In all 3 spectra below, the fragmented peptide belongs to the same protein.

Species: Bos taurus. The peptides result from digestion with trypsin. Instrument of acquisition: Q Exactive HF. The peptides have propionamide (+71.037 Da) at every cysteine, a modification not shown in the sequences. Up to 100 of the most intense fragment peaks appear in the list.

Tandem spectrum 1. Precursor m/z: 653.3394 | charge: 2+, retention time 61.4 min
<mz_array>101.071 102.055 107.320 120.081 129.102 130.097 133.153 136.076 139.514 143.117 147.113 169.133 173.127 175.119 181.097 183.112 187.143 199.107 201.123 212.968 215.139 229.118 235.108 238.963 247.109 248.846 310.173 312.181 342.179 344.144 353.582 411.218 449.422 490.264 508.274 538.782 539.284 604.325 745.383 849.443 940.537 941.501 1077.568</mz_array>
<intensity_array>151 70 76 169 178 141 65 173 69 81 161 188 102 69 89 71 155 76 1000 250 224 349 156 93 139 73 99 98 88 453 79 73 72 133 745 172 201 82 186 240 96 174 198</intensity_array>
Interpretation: DLDINNIPTYK
ID confidence: 99%
Assigned peaks: {"y1": 147.113, "y2": 310.173, "y3": 411.218, "y4": 508.274, "y7": 849.443, "y9": 1077.568, "y9(2+)": 539.284, "b2": 229.118, "b3": 344.144, "y1-18": 129.102, "y4-18": 490.264, "y5-17": 604.325, "a2": 201.123, "internal PT-18": 181.097, "internal PT": 199.107, "internal INN": 342.179, "imm(Y)": 136.076}

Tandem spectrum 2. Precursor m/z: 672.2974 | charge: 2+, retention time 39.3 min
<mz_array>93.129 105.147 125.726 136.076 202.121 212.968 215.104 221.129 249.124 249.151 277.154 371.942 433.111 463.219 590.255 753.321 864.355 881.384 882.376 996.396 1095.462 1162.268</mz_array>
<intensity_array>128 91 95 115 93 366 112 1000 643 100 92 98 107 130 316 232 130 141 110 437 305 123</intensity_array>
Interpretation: TFVDQYGQRDD
ID confidence: 99%
Assigned peaks: {"y5": 590.255, "y6": 753.321, "y7": 881.384, "y8": 996.396, "y9": 1095.462, "b2": 249.124, "b4": 463.219, "y7-17": 864.355, "a2": 221.129, "internal VD": 215.104, "imm(Y)": 136.076}

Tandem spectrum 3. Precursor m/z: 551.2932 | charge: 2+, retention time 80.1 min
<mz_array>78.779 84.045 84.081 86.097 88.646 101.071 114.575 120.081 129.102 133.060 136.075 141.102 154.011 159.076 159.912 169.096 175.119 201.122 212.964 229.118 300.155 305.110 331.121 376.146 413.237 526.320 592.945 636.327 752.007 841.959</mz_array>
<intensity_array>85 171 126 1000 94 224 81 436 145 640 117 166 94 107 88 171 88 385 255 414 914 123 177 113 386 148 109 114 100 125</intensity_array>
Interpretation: DLALILSAGDN
ID confidence: 99%
Assigned peaks: {"y1": 133.060, "y3": 305.110, "y4": 376.146, "b2": 229.118, "b3": 300.155, "b4": 413.237, "b5": 526.320, "a2": 201.122, "internal SA": 159.076, "imm(L/I)": 86.097}

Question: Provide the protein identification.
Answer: Calbindin (CALB1, P04467).

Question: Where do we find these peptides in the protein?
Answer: TFVDQYGQRDD (60-70), DLDINNIPTYK (225-235), DLALILSAGDN (251-261).

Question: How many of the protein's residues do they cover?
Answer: 13%, that is 33 of 261 residues.